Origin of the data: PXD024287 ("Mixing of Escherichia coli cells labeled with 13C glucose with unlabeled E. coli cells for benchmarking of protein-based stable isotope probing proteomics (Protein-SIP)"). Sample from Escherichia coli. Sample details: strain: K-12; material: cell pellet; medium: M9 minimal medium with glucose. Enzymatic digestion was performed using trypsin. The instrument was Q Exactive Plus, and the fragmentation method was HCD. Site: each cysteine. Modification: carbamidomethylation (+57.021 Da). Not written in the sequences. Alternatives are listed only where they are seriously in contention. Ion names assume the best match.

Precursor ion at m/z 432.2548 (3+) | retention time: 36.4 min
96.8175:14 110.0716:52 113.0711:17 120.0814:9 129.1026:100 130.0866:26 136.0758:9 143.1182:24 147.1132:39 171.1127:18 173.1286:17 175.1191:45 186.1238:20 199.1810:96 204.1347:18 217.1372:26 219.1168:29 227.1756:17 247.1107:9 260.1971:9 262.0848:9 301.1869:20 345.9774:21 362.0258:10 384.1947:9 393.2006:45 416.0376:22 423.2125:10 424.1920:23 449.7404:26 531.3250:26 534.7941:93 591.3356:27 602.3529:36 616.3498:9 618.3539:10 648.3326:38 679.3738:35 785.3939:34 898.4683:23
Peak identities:
y1: 175.12
y5: 648.33
y6: 785.39
y6^2: 393.20
y7: 898.47
y7^2: 449.74
y9^2: 534.79
y10^2: 591.34
b2: 227.18
y6-18^2: 384.19
a2: 199.18
internal-AV-28: 143.12
internal-AV: 171.11
imm(H): 110.07
ID: IIAVIHSEKER (prob. 0.99)
Modifications: none
Molecular formula: C57H99N17O17
Calculated monoisotopic mass: 1293.7405 Da
Order not shown by the fragments: A3-V4, S7-E10